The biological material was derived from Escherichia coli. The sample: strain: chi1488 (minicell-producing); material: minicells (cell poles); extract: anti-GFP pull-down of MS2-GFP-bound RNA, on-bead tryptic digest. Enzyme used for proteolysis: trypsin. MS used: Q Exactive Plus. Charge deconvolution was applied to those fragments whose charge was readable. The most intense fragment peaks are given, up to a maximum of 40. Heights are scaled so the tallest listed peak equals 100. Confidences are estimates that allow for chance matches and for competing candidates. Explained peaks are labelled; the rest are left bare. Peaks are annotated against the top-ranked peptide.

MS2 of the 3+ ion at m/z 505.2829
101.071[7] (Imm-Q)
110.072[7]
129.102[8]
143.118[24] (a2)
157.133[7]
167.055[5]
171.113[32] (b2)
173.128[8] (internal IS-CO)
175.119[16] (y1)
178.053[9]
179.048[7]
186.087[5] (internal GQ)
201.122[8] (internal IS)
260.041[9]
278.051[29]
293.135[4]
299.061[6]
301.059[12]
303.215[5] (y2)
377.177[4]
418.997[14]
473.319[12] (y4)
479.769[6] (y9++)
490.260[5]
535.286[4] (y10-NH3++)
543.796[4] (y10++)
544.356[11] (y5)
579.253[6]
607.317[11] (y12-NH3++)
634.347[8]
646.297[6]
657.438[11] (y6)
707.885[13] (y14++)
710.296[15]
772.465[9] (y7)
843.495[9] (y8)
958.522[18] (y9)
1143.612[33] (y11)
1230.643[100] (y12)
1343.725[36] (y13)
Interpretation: VAISGQDADLAGIKR (prob. 0.99)
Modifications: none | Calculated monoisotopic mass: 1512.8260 Da | Explained intensity: 70% | Bonds covered: 13 of 14 | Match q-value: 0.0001 | Measured neutral mass: 1512.827 Da | Order not fixed by the main ion series: G12-I13